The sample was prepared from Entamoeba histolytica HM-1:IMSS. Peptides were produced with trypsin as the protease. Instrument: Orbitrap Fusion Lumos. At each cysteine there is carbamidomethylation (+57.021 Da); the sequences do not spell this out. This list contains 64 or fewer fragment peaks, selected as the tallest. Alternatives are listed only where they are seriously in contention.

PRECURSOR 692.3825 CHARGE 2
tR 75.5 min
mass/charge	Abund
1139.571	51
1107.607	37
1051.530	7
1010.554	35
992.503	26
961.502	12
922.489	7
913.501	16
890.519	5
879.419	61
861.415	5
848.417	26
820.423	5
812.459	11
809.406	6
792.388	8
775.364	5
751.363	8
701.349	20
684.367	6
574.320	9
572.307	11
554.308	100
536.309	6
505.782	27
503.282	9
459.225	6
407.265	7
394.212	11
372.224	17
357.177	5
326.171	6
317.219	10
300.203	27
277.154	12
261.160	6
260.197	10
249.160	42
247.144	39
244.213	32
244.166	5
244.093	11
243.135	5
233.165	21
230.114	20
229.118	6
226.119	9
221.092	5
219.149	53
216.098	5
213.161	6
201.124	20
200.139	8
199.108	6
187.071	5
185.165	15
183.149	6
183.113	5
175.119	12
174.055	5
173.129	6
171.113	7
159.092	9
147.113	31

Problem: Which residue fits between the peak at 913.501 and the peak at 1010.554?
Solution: The spacing comes out at 97.053. That corresponds to proline (P), residue mass 97.053.

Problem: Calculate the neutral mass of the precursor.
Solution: The m/z less the proton mass (1.00728), all multiplied by 2, is 1382.750 Da.

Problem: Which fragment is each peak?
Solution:
y1 +K 147.113
y2 +I 260.197
y3 +F 407.265
y4 +E 536.309
y6 +YI 812.459
y7 +T 913.501
y8 +P 1010.554
y8(2+) 505.782
y9 +P 1107.607
y9(2+) 554.308
b2 +YL 277.154
b5 +PPT 572.307
a2 249.160
int(PPTY) 459.225
int(PPTYIE) 701.349
int(PTYIEF) 751.363

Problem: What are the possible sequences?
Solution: YLPPTYIEFIK
How sure: confident

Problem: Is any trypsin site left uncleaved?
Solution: None.

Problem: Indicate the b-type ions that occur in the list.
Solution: b2 and b5.

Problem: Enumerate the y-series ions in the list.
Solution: y1, y2, y3, y4, y6, y7, y8 and y9.

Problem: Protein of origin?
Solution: nicotinate phosphoribosyltransferase (EHI_023260, C4LUN7), residues 75 to 85.